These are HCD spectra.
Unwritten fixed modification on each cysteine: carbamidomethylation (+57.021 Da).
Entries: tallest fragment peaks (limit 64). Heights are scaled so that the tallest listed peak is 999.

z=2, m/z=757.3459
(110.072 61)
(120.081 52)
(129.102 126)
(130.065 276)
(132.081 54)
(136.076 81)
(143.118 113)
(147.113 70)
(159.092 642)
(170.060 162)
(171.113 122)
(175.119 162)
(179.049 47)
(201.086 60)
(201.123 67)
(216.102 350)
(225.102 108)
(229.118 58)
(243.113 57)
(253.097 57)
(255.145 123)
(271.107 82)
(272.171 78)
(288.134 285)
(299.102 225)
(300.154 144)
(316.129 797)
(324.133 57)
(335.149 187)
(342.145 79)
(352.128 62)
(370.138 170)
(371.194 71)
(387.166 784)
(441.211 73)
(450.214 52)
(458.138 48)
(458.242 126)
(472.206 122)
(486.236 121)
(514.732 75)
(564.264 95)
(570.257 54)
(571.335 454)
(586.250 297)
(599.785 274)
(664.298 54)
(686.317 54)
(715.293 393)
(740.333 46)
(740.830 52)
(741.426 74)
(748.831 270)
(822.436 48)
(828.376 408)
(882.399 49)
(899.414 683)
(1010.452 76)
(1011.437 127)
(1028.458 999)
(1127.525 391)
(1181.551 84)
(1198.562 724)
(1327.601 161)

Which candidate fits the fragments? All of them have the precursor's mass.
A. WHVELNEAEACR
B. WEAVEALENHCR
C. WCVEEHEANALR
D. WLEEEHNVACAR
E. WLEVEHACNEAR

Candidate B: WEAVEALENHCR. Matched ions (b and y): 4 for A, 19 for B, 3 for C, 3 for D and 4 for E.

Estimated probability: 99%
Interpreted peaks:
- y8+, 1028.458
- b2+, 316.129
- b3+, 387.166
- y10+, 1198.562
- y7+, 899.414
- W immonium, 159.092
- y6+, 828.376
- y5+, 715.293
- y9+, 1127.525
- y4+, 586.250
- a2+, 288.134
- y10++, 599.785
- prec-NH3++, 748.831
- y2+, 335.149
- y1+, 175.119
- y11+, 1327.601
- int. EAV, 300.154
- y8-NH3+, 1011.437
- a4+, 458.242
- int. AV, 171.113
- y3+, 472.206
- b4+, 486.236
- int. AV-CO, 143.118
- y9++, 564.264
- y8-H2O+, 1010.452
- y8++, 514.732
- int. AVEA, 371.194
- int. VE-CO, 201.123
- H immonium, 110.072
- int. EA, 201.086
- int. VE, 229.118
- b6+, 686.317
- y7++, 450.214